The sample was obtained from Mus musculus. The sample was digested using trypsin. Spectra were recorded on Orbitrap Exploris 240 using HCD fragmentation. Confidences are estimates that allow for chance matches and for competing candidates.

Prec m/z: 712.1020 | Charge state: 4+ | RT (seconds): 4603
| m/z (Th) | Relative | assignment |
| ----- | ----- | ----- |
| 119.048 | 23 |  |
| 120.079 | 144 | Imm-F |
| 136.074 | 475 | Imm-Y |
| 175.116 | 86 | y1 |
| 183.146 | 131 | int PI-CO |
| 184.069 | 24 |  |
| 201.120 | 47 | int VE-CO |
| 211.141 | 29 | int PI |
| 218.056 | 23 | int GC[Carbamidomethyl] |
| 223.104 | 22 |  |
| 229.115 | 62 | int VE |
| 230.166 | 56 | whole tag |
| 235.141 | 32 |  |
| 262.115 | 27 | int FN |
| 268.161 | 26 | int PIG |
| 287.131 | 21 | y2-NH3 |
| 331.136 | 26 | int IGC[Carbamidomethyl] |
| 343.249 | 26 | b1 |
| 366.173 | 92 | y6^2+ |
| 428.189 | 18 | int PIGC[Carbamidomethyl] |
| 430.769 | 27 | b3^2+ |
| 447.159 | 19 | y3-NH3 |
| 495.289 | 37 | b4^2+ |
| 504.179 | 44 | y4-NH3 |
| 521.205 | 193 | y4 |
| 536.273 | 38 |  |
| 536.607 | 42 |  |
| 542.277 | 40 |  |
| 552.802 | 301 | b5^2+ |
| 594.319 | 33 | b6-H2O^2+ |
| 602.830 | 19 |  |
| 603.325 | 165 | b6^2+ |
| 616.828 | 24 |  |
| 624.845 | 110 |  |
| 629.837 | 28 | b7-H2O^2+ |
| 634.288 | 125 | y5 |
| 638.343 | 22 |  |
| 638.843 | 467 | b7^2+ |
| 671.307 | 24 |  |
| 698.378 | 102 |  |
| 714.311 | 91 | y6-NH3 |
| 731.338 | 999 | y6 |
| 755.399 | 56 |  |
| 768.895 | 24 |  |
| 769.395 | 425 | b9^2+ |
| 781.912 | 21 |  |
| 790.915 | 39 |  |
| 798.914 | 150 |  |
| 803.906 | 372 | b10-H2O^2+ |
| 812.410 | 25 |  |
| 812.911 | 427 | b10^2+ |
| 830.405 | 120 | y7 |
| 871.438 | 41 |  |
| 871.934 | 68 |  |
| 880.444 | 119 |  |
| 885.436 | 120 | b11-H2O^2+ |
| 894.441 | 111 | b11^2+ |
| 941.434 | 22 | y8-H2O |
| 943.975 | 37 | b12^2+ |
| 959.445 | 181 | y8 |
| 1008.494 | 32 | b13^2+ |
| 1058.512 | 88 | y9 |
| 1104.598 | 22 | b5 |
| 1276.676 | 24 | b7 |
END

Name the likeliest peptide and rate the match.
  [TMT6plex]-LC[Carbamidomethyl]K[TMT6plex]EDTAFNSYVEVPIGC[Carbamidomethyl]ER [firm]